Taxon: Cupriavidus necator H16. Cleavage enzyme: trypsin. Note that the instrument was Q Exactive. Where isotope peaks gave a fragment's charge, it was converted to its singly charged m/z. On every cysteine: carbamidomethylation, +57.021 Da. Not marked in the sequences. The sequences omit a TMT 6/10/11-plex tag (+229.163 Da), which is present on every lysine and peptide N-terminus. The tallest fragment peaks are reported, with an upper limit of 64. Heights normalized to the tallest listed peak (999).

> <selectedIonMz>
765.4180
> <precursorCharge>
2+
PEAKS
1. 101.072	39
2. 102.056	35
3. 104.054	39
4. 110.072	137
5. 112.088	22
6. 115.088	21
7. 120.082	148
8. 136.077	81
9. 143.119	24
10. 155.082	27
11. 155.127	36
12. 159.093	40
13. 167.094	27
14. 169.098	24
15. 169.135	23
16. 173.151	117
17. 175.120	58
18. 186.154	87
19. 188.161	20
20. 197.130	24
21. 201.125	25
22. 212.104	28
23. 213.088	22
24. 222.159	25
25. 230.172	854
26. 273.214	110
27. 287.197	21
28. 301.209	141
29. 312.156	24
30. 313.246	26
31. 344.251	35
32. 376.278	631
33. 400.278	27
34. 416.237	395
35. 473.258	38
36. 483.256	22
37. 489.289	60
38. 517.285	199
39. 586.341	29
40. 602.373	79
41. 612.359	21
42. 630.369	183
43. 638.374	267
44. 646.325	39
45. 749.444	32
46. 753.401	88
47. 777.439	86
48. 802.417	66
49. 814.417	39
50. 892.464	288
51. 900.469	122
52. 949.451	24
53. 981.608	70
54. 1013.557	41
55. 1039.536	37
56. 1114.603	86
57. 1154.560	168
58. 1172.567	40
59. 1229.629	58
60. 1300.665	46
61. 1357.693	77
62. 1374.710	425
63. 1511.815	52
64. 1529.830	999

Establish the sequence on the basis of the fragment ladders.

Neutral precursor mass: 1528.821 Da, from m/z 765.4180 at charge 2+.

Starting from water plus a proton (19.018), the y series reads from the C-terminus:
y1 376.278: +357.260 = K(+229.16)
y3 638.374: +262.096 = a gap (could be D + F, or M + M, in either order)
y4 753.401: +115.027 = D
y5 900.469: +147.068 = F
y6 1013.557: +113.088 = L/I
y7 1114.603: +101.046 = T
y8 1229.629: +115.026 = D
MH+ exceeds the last y ion by 300.20, corresponding to A with the terminal +229.16

b ions: N-terminus first, starting mass one proton (1.007):
b1 301.209: +300.202 = A with the terminal +229.16
b2 416.237: +115.028 = D
b3 517.285: +101.048 = T
b4 630.369: +113.084 = L/I
b5 777.439: +147.070 = F
b6 892.464: +115.025 = D
b7 1039.536: +147.072 = F
b8 1154.560: +115.024 = D
Mass difference, last b ion to MH+ minus H2O: 357.26 = K(+229.16)

matched_peptide = ADTLFDFDK; calculated_mass = 1528.818 Da. The steps do not tell L from I, so the letters chosen there are not shown by the ladders.

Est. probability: 0.99
Fragment annotation:
- y1, 376.278
- y3, 638.374
- y4, 753.401
- y5, 900.469
- y6, 1013.557
- y7, 1114.603
- y8, 1229.629
- b1, 301.209
- b2, 416.237
- b3, 517.285
- b4, 630.369
- b5, 777.439
- b6, 892.464
- b7, 1039.536
- b8, 1154.560
- b4-H2O, 612.359
- a1, 273.214
- a3, 489.289
- a4, 602.373
- a5, 749.444
- precursor, 1529.830
- imm(F), 120.082
- cleaved tag, 230.172